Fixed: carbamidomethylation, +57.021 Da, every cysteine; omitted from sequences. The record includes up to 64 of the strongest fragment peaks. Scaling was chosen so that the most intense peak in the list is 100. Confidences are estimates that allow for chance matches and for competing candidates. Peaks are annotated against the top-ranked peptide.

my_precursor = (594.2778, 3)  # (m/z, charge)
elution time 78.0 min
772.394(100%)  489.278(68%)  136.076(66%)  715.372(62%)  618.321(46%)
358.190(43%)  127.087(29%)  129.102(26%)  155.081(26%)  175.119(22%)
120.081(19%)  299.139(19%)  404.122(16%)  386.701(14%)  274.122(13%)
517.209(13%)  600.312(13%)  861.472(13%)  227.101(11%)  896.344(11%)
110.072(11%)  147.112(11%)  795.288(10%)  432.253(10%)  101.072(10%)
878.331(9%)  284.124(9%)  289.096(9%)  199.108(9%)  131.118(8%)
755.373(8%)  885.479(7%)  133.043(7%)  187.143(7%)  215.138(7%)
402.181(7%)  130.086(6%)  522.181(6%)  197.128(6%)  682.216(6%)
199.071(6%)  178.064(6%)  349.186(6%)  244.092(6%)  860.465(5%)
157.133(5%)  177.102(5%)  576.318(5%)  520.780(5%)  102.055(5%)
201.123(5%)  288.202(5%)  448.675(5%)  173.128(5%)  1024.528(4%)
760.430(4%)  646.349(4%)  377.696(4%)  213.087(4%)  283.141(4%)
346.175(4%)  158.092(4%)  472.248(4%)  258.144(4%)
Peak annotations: 175.119: y1 +R, 288.202: y2 +L, 432.253: y4 +GS, 489.278: y5 +G, 618.321: y6 +E, 715.372: y7 +P, 358.190: y7^2+, 772.394: y8 +G, 386.701: y8^2+, 885.479: y9 +I, 274.122: b2 +LC, 402.181: b3 +Q, 517.209: b4 +D, 896.344: b7 +YDT, 158.092: y1-NH3, 472.248: y5-NH3, 600.312: y6-H2O, 349.186: y7-H2O^2+, 755.373: y8-NH3, 377.696: y8-H2O^2+, 878.331: b7-H2O, 127.087: internal GP-CO, 155.081: internal GP, 173.128: internal SL-CO, 187.143: internal TI-CO, 197.128: internal TI-H2O, 199.108: internal PE-CO, 201.123: internal SL, 215.138: internal TI, 227.101: internal PE, 244.092: internal QD, 258.144: internal GSL, 284.124: internal GPE, 289.096: internal CQ, 404.122: internal CQD, 522.181: internal QDYD, 101.072: immonium Q, 102.055: immonium E, 133.043: immonium C(cam), 136.076: immonium Y
Call: LCQDYDTIGPEGGSLR
Match confidence: high, 99%
Chemical formula: C74H117N21O28S
Precursor error: +1.0 ppm
Backbone bonds with an ion: 11 of 15
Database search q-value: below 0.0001
From protein: Ankyrin-1 (Ank1, Q02357)
Location: 1065-1080
Organism: Mus musculus
Measured neutral mass: 1779.812 Da
Order taken from the database: L1-C2, Y5-T7, G13-S14

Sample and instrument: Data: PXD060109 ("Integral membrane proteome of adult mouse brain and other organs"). Taxonomy: Mus musculus. Recorded for this sample: genotype: wild type; material: lung; extract: integral membrane fraction (carbonate-extracted); time: adult. Enzyme: trypsin.